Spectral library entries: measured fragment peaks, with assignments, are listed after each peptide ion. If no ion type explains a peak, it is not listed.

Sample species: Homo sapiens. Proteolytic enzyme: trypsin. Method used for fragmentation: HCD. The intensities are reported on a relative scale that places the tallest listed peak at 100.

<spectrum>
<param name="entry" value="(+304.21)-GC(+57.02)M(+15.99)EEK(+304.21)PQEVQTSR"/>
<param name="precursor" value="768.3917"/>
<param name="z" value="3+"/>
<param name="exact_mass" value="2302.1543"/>
<ms2>
<peak mz="158.092" intensity="3" assignment="y1-NH3"/>
<peak mz="175.119" intensity="8" assignment="y1"/>
<peak mz="245.124" intensity="2" assignment="y2-NH3"/>
<peak mz="262.150" intensity="3" assignment="y2"/>
<peak mz="305.213" intensity="4" assignment="cleaved tag"/>
<peak mz="346.172" intensity="1" assignment="y3-NH3"/>
<peak mz="355.161" intensity="4" assignment="int(PQE)"/>
<peak mz="362.235" intensity="3" assignment="b1"/>
<peak mz="363.198" intensity="3" assignment="y3"/>
<peak mz="454.228" intensity="3" assignment="int(PQEV)"/>
<peak mz="491.256" intensity="4" assignment="y4"/>
<peak mz="494.270" intensity="2" assignment="a2"/>
<peak mz="522.265" intensity="4" assignment="b2"/>
<peak mz="582.286" intensity="1" assignment="int(PQEVQ)"/>
<peak mz="590.323" intensity="9" assignment="y5"/>
<peak mz="680.347" intensity="7" assignment="b6++"/>
<peak mz="688.893" intensity="3" assignment="y9++"/>
<peak mz="719.363" intensity="3" assignment="y6"/>
<peak mz="734.343" intensity="3" assignment="b4-CH4SO"/>
<peak mz="747.057" intensity="100" assignment="parent-CH4SO+++"/>
<peak mz="753.413" intensity="2" assignment="y10++"/>
<peak mz="762.387" intensity="3" assignment="parent-H2O+++"/>
<peak mz="817.937" intensity="3" assignment="y11++"/>
<peak mz="847.423" intensity="1" assignment="y7"/>
<peak mz="857.424" intensity="2" assignment="b9++"/>
<peak mz="863.386" intensity="4" assignment="b5-CH4SO"/>
<peak mz="926.464" intensity="1" assignment="y8-H2O"/>
<peak mz="927.384" intensity="2" assignment="b5"/>
<peak mz="927.449" intensity="3" assignment="y8-NH3"/>
<peak mz="944.476" intensity="26" assignment="y8"/>
<peak mz="1376.777" intensity="2" assignment="y9"/>
<peak mz="1924.902" intensity="4" assignment="y13-NH3"/>
</ms2>
</spectrum>
Confidence: almost certain, 99%

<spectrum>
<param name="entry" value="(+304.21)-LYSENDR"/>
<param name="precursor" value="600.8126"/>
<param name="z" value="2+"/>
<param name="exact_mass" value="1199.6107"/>
<ms2>
<peak mz="136.075" intensity="20" assignment="imm Y"/>
<peak mz="158.092" intensity="17" assignment="y1-NH3"/>
<peak mz="175.118" intensity="100" assignment="y1"/>
<peak mz="273.119" intensity="9" assignment="y2-NH3"/>
<peak mz="290.145" intensity="6" assignment="y2"/>
<peak mz="305.213" intensity="20" assignment="cleaved tag"/>
<peak mz="387.161" intensity="13" assignment="y3-NH3"/>
<peak mz="390.302" intensity="9" assignment="a1"/>
<peak mz="404.188" intensity="20" assignment="y3"/>
<peak mz="418.297" intensity="23" assignment="b1"/>
<peak mz="446.150" intensity="3" assignment="int(SEND)"/>
<peak mz="533.229" intensity="3" assignment="y4"/>
<peak mz="553.365" intensity="3" assignment="a2"/>
<peak mz="581.360" intensity="17" assignment="b2"/>
<peak mz="591.805" intensity="6" assignment="parent-H2O++"/>
<peak mz="603.235" intensity="4" assignment="y5-NH3"/>
<peak mz="620.261" intensity="7" assignment="y5"/>
<peak mz="668.392" intensity="11" assignment="b3"/>
<peak mz="766.296" intensity="5" assignment="y6-NH3"/>
<peak mz="769.442" intensity="4" assignment="a4"/>
<peak mz="783.323" intensity="14" assignment="y6"/>
<peak mz="797.435" intensity="13" assignment="b4"/>
<peak mz="1026.502" intensity="10" assignment="b6"/>
</ms2>
</spectrum>
Confidence: almost certain, 99%

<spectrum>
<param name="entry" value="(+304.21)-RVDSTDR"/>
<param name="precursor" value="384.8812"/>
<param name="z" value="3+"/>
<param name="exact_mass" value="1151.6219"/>
<ms2>
<peak mz="157.108" intensity="4" assignment="y1-H2O"/>
<peak mz="158.092" intensity="17" assignment="y1-NH3"/>
<peak mz="171.076" intensity="6" assignment="int(ST-H2O)"/>
<peak mz="175.118" intensity="100" assignment="y1"/>
<peak mz="189.087" intensity="2" assignment="int(ST)"/>
<peak mz="215.102" intensity="5" assignment="int(VD)"/>
<peak mz="217.081" intensity="3" assignment="int(TD)"/>
<peak mz="231.161" intensity="7" assignment="b1++"/>
<peak mz="273.118" intensity="10" assignment="y2-NH3"/>
<peak mz="290.145" intensity="7" assignment="y2"/>
<peak mz="305.213" intensity="10" assignment="cleaved tag"/>
<peak mz="338.209" intensity="23" assignment="b3++"/>
<peak mz="374.166" intensity="4" assignment="y3-NH3"/>
<peak mz="378.877" intensity="4" assignment="parent-H2O+++"/>
<peak mz="391.192" intensity="12" assignment="y3"/>
<peak mz="432.247" intensity="4" assignment="b5++"/>
<peak mz="460.213" intensity="4" assignment="y4-H2O"/>
<peak mz="461.197" intensity="3" assignment="y4-NH3"/>
<peak mz="478.224" intensity="57" assignment="y4"/>
<peak mz="489.761" intensity="16" assignment="b6++"/>
<peak mz="543.354" intensity="3" assignment="b2-NH3"/>
<peak mz="575.240" intensity="5" assignment="y5-H2O"/>
<peak mz="576.222" intensity="3" assignment="y5-NH3"/>
<peak mz="593.250" intensity="31" assignment="y5"/>
<peak mz="658.382" intensity="4" assignment="b3-NH3"/>
<peak mz="674.307" intensity="4" assignment="y6-H2O"/>
<peak mz="692.318" intensity="26" assignment="y6"/>
</ms2>
</spectrum>
Confidence: almost certain, 99%

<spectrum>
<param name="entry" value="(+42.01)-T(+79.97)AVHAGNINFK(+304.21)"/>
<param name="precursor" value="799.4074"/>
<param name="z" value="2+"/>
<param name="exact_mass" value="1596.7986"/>
<ms2>
<peak mz="120.080" intensity="12" assignment="imm F"/>
<peak mz="181.108" intensity="15" assignment="int(HA-CO)"/>
<peak mz="197.092" intensity="75" assignment="b2-H3PO4"/>
<peak mz="209.103" intensity="37" assignment="int(HA)"/>
<peak mz="209.139" intensity="10" assignment="int(VH-CO)"/>
<peak mz="237.134" intensity="7" assignment="int(VH)"/>
<peak mz="243.108" intensity="6" assignment="int(AGN)"/>
<peak mz="266.124" intensity="8" assignment="int(HAG)"/>
<peak mz="296.160" intensity="14" assignment="b3-H3PO4"/>
<peak mz="305.213" intensity="28" assignment="cleaved tag"/>
<peak mz="308.171" intensity="8" assignment="int(AVH)"/>
<peak mz="380.167" intensity="10" assignment="int(HAGN)"/>
<peak mz="433.218" intensity="100" assignment="b4-H3PO4"/>
<peak mz="451.318" intensity="71" assignment="y1"/>
<peak mz="504.255" intensity="44" assignment="b5-H3PO4"/>
<peak mz="561.275" intensity="17" assignment="b6-H3PO4"/>
<peak mz="594.327" intensity="12" assignment="y8-NH3++"/>
<peak mz="598.386" intensity="30" assignment="y2"/>
<peak mz="602.840" intensity="53" assignment="y8++"/>
<peak mz="675.318" intensity="34" assignment="b7-H3PO4"/>
<peak mz="712.429" intensity="51" assignment="y3"/>
<peak mz="750.416" intensity="73" assignment="parent-H3PO4++"/>
<peak mz="788.401" intensity="18" assignment="b8-H3PO4"/>
<peak mz="825.512" intensity="21" assignment="y4"/>
<peak mz="902.444" intensity="8" assignment="b9-H3PO4"/>
<peak mz="939.555" intensity="15" assignment="y5"/>
<peak mz="979.550" intensity="9" assignment="y6-NH3"/>
<peak mz="996.576" intensity="69" assignment="y6"/>
<peak mz="1049.512" intensity="5" assignment="b10-H3PO4"/>
<peak mz="1067.613" intensity="60" assignment="y7"/>
<peak mz="1204.673" intensity="10" assignment="y8"/>
</ms2>
</spectrum>
Confidence: almost certain, 99%

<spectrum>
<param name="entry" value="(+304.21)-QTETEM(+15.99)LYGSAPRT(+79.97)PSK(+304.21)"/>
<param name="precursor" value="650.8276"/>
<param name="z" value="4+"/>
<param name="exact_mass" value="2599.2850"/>
<ms2>
<peak mz="136.075" intensity="74" assignment="imm Y"/>
<peak mz="167.081" intensity="16" assignment="int(PS-H2O)"/>
<peak mz="185.092" intensity="8" assignment="int(PS)"/>
<peak mz="203.102" intensity="6" assignment="int(TE-CO)"/>
<peak mz="213.086" intensity="31" assignment="int(TE-H2O)"/>
<peak mz="231.097" intensity="18" assignment="int(TE)"/>
<peak mz="259.074" intensity="11" assignment="int(EM(+15.99)-H2O)"/>
<peak mz="277.085" intensity="20" assignment="int(EM(+15.99))"/>
<peak mz="305.213" intensity="24" assignment="cleaved tag"/>
<peak mz="378.132" intensity="10" assignment="int(TEM(+15.99))"/>
<peak mz="405.277" intensity="8" assignment="a1"/>
<peak mz="433.272" intensity="59" assignment="b1"/>
<peak mz="451.318" intensity="27" assignment="y1"/>
<peak mz="486.300" intensity="14" assignment="y6-H3PO4++"/>
<peak mz="506.323" intensity="7" assignment="a2"/>
<peak mz="516.309" intensity="13" assignment="b2-H2O"/>
<peak mz="521.818" intensity="6" assignment="y7-H3PO4++"/>
<peak mz="534.319" intensity="43" assignment="b2"/>
<peak mz="535.288" intensity="18" assignment="y6++"/>
<peak mz="538.351" intensity="7" assignment="y2"/>
<peak mz="565.334" intensity="12" assignment="y8-H3PO4++"/>
<peak mz="570.807" intensity="9" assignment="y7++"/>
<peak mz="593.845" intensity="62" assignment="y9-H3PO4++"/>
<peak mz="614.323" intensity="15" assignment="y8++"/>
<peak mz="633.828" intensity="10" assignment="y9-H2O++"/>
<peak mz="635.367" intensity="13" assignment="a3"/>
<peak mz="635.402" intensity="74" assignment="y3"/>
<peak mz="642.833" intensity="82" assignment="y9++"/>
<peak mz="645.351" intensity="7" assignment="b3-H2O"/>
<peak mz="663.361" intensity="100" assignment="b3"/>
<peak mz="675.376" intensity="57" assignment="y10-H3PO4++"/>
<peak mz="724.365" intensity="70" assignment="y10++"/>
<peak mz="731.918" intensity="16" assignment="y11-H3PO4++"/>
<peak mz="736.413" intensity="8" assignment="a4"/>
<peak mz="746.398" intensity="48" assignment="b4-H2O"/>
<peak mz="764.408" intensity="54" assignment="b4"/>
<peak mz="780.907" intensity="21" assignment="y11++"/>
<peak mz="865.456" intensity="12" assignment="a5"/>
<peak mz="875.439" intensity="17" assignment="b5-H2O"/>
<peak mz="893.451" intensity="86" assignment="b5"/>
<peak mz="976.487" intensity="16" assignment="b6-CH4SO"/>
<peak mz="1040.485" intensity="45" assignment="b6"/>
<peak mz="1153.570" intensity="11" assignment="b7"/>
</ms2>
</spectrum>
Confidence: almost certain, 99%